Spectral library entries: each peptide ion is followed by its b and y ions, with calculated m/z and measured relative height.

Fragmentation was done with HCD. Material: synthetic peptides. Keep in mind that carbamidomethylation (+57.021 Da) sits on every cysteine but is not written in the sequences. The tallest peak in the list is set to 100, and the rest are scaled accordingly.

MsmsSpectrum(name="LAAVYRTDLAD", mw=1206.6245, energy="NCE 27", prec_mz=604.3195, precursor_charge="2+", ms2=[(134.045, 19, "y1"), (185.128, 100, "b2"), (205.082, 40, "y2"), (256.166, 62, "b3"), (318.166, 4, "y3"), (355.234, 14, "b4"), (445.740, 19, "b8++"), (476.740, 1, "y8++"), (502.282, 15, "b9++"), (512.259, 3, "y9++"), (518.297, 1, "b5"), (534.241, 1, "y5"), (537.801, 5, "b10++"), (547.777, 1, "y10++"), (674.398, 4, "b6"), (690.342, 8, "y6"), (775.446, 2, "b7"), (853.405, 47, "y7"), (890.473, 26, "b8"), (952.473, 22, "y8"), (1003.557, 23, "b9"), (1023.511, 55, "y9"), (1074.594, 5, "b10"), (1094.548, 15, "y10")])

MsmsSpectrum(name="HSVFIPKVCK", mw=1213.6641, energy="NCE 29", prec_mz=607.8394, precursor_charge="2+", ms2=[(147.113, 36, "y1"), (225.098, 85, "b2"), (307.143, 53, "y2"), (324.167, 22, "b3"), (406.212, 27, "y3"), (471.235, 18, "b4"), (539.310, 11, "y9++"), (584.319, 35, "b5"), (631.360, 100, "y5"), (744.444, 10, "y6"), (891.512, 42, "y7"), (990.581, 54, "y8"), (1077.613, 53, "y9")])

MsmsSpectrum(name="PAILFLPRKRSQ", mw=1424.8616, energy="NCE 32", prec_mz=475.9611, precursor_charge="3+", ms2=[(147.076, 7, "y1"), (169.097, 25, "b2"), (282.181, 6, "b3"), (442.775, 3, "y7++"), (516.309, 17, "y8++"), (572.851, 41, "y9++"), (629.393, 79, "y10++"), (664.912, 100, "y11++"), (771.458, 2, "y6")])

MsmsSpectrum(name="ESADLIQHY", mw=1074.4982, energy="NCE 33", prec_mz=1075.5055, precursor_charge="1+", ms2=[(217.082, 2, "b2"), (319.140, 100, "y2"), (403.146, 31, "b4"), (447.199, 22, "y3"), (516.230, 46, "b5"), (560.283, 14, "y4"), (629.314, 15, "b6"), (673.367, 10, "y5"), (757.373, 8, "b7"), (788.394, 5, "y6"), (859.431, 3, "y7"), (894.432, 14, "b8"), (946.463, 2, "y8")])

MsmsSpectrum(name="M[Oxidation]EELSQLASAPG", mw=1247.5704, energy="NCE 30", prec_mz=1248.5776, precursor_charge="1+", ms2=[(173.092, 6, "y2"), (277.085, 61, "b2"), (406.128, 100, "b3"), (519.212, 68, "b4"), (606.244, 27, "b5"), (734.303, 37, "b6"), (847.387, 61, "b7"), (918.424, 25, "b8")])

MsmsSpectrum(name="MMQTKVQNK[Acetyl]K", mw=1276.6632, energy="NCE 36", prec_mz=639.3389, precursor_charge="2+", ms2=[(147.113, 29, "y1"), (263.088, 43, "b2"), (317.218, 52, "y2"), (391.147, 34, "b3"), (393.745, 8, "y6++"), (431.261, 60, "y3"), (444.269, 10, "y7++"), (492.194, 15, "b4"), (508.298, 12, "y8++"), (559.320, 61, "y4"), (573.819, 32, "y9++"), (620.289, 6, "b5"), (658.388, 96, "y5"), (719.358, 19, "b6"), (786.483, 67, "y6"), (847.416, 12, "b7"), (887.531, 100, "y7"), (961.459, 6, "b8"), (1015.589, 38, "y8"), (1146.630, 13, "y9")])

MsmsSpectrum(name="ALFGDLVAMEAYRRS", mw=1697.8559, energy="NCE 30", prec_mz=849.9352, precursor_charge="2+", ms2=[(185.128, 12, "b2"), (262.151, 6, "y2"), (332.197, 6, "b3"), (389.218, 2, "b4"), (492.240, 4, "y8++"), (504.245, 12, "b5"), (541.774, 5, "y9++"), (598.316, 100, "y10++"), (617.329, 9, "b6"), (652.353, 11, "y5"), (655.830, 4, "y11++"), (684.340, 5, "y12++"), (716.398, 7, "b7"), (757.875, 21, "y13++"), (781.395, 2, "y6"), (787.435, 3, "b8"), (797.414, 15, "b14++"), (814.417, 5, "y14++"), (912.436, 3, "y7"), (983.473, 8, "y8"), (1047.518, 2, "b10"), (1082.541, 4, "y9"), (1195.625, 2, "y10"), (1367.674, 3, "y12"), (1437.719, 2, "b13")])

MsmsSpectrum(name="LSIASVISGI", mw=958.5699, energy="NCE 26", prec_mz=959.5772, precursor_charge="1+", ms2=[(201.123, 5, "b2"), (276.155, 15, "y3"), (314.207, 7, "b3"), (385.245, 24, "b4"), (389.239, 15, "y4"), (472.277, 18, "b5"), (488.308, 11, "y5"), (571.345, 100, "b6"), (575.340, 11, "y6"), (646.377, 11, "y7"), (684.429, 51, "b7"), (771.461, 18, "b8"), (828.483, 16, "b9")])